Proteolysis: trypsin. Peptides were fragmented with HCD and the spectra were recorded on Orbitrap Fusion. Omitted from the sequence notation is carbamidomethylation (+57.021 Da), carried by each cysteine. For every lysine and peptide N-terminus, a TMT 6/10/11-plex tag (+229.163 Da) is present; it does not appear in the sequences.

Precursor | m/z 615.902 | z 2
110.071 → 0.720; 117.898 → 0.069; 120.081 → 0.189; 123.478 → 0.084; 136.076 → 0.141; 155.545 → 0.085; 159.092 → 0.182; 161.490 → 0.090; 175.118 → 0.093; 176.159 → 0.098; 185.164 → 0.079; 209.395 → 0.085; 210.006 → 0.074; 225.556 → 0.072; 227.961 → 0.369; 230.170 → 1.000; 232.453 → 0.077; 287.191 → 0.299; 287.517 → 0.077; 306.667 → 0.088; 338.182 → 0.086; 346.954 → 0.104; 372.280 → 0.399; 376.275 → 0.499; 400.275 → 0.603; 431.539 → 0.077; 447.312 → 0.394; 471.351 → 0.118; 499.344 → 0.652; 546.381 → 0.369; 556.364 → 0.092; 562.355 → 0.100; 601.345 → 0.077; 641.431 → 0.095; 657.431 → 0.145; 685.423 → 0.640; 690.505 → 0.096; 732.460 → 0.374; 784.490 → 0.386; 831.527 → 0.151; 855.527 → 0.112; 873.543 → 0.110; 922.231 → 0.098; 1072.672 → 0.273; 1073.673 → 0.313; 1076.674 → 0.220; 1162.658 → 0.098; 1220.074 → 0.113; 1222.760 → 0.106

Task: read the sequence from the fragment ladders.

Precursor m/z 615.902, charge 2+, neutral mass 1229.789 Da.

y series, read from the C-terminus, starting from water plus a proton (19.018):
y1 376.275: +357.257 = K(+229.16)
y2 447.312: +71.037 = A
y3 546.381: +99.069 = V
y4 732.460: +186.079 = W
y5 831.527: +99.067 = V
Delta (MH+ - last y): 399.27 = possibly A + V, or G + L/I, after taking off the terminal +229.16 (order not shown)

In the b series, reading runs from the N-terminus and begins at a proton (1.007):
b1 287.191: +286.184 = G with the terminal +229.16
b2 400.275: +113.084 = L/I
b3 499.344: +99.069 = V
b4 685.423: +186.079 = W
b5 784.490: +99.067 = V
b6 855.527: +71.037 = A
Last b -> MH+ - H2O (whole peptide): 357.26 = K(+229.16)

Peptide match GLVWVAK; calc. mass 1229.790 Da. The mass differences alone cannot distinguish L from I.

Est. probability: 0.99
Ions assigned:
cleaved tag 230.170
b(3) 499.344
b(4) 685.423
b(2) 400.275
y(1) 376.275
a(2) 372.280
y(2) 447.312
b(5) 784.490
y(4) 732.460
y(3) 546.381
b(1) 287.191
imm(W) 159.092
y(5) 831.527
a(4) 657.431
a(3) 471.351
b(6) 855.527